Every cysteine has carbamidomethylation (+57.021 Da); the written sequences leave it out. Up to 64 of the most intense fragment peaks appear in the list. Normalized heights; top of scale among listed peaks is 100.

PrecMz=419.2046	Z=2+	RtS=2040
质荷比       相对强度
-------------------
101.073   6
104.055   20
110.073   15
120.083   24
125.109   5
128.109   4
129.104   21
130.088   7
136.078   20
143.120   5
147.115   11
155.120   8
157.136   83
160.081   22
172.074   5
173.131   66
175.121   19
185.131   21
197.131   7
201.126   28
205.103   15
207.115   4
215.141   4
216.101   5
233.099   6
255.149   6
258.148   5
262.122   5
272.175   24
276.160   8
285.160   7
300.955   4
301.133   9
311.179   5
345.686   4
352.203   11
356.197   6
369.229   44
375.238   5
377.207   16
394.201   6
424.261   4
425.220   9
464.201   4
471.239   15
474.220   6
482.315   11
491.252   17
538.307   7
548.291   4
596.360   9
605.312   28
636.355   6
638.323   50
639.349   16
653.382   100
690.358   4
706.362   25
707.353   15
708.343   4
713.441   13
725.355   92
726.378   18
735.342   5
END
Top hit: MTGFEPR
Confidence: 85%
Monoisotopic mass: 836.3851 Da | Mass error: +11.4 ppm | Backbone bonds with an ion: 5 of 6 | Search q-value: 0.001 | Measured neutral mass: 836.395 Da | Stretches of unproven order: F4-E5
Assignments: 605.312 = y5, 706.362 = y6, 272.175 = y2, 120.083 = immonium F, 104.055 = immonium M, 175.121 = y1, 205.103 = a2, 255.149 = y2-NH3, 233.099 = b2, 262.122 = a3, 548.291 = y4

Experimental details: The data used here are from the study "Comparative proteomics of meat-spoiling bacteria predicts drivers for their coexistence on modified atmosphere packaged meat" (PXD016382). The peptides result from digestion with trypsin. How were the spectra acquired? On Q Exactive HF-X, using HCD.